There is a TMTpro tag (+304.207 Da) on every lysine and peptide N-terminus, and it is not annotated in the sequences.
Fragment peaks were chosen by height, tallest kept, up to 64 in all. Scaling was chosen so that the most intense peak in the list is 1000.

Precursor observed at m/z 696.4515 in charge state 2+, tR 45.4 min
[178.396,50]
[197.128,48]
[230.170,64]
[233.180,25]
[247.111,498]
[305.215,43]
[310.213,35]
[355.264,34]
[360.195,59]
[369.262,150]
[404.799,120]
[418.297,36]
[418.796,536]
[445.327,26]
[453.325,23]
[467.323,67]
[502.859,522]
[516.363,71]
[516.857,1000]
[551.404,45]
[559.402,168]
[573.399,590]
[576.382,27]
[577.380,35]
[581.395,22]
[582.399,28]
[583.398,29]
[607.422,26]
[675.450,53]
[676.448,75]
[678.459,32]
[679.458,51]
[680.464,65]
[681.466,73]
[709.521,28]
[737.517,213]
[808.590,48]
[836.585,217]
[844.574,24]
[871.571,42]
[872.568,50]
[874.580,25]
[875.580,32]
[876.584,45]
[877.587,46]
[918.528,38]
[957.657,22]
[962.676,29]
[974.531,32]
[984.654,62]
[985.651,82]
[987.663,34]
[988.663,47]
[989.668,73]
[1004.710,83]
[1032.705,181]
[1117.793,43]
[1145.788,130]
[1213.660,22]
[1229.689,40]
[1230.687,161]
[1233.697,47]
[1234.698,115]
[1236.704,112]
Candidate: KVPVLPM, more likely than not
Observed mass: 1390.888 Da
Fragment assignments: 197.128 -> internal-VP | 247.111 -> y2 | 305.215 -> whole tag | 310.213 -> internal-PVL | 360.195 -> y3 | 516.857 -> b4++ | 573.399 -> b5++ | 709.521 -> a1 | 737.517 -> b1 | 808.590 -> a2 | 836.585 -> b2 | 1004.710 -> a4 | 1032.705 -> b4 | 1117.793 -> a5 | 1145.788 -> b5

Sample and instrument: Species: Saccharomyces cerevisiae. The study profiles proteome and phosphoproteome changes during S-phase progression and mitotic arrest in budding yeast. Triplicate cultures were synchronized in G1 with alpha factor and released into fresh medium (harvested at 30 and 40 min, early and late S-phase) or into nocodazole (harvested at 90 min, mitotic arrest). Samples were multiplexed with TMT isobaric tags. Recorded for this sample: strain: W303; material: cells; genotype: wild type; medium: YEPD (yeast extract, peptone, glucose); method: TMT isobaric labelling. Digestion enzyme: trypsin. Fragmentation mode: HCD.